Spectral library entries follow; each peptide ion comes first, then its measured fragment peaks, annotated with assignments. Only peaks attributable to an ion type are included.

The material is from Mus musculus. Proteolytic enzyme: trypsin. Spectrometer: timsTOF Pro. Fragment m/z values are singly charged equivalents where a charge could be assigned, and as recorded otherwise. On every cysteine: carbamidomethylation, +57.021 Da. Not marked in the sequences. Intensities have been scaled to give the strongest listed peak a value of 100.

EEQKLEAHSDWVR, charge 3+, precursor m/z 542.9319
```
231.095; 5% [a2]
369.135; 7% [b3-H2O]
460.264; 9% [y3]
500.232; 9% [y8²⁺]
575.298; 20% [y4]
610.315; 7% [b5-H2O]
628.329; 5% [b5]
644.316; 10% [y5-H2O]
662.324; 100% [y5]
739.355; 5% [b6-H2O]
740.370; 9% [y12-H2O²⁺]
757.371; 5% [b6]
781.374; 6% [y6-H2O]
799.383; 48% [y6]
828.413; 4% [b7]
870.423; 15% [y7]
999.461; 29% [y8]
1112.547; 34% [y9]
1240.636; 29% [y10]
1350.689; 19% [y11-H2O]
1479.733; 12% [y12-H2O]
1626.789; 12% [precursor]
```
Reliability: near certain, 99%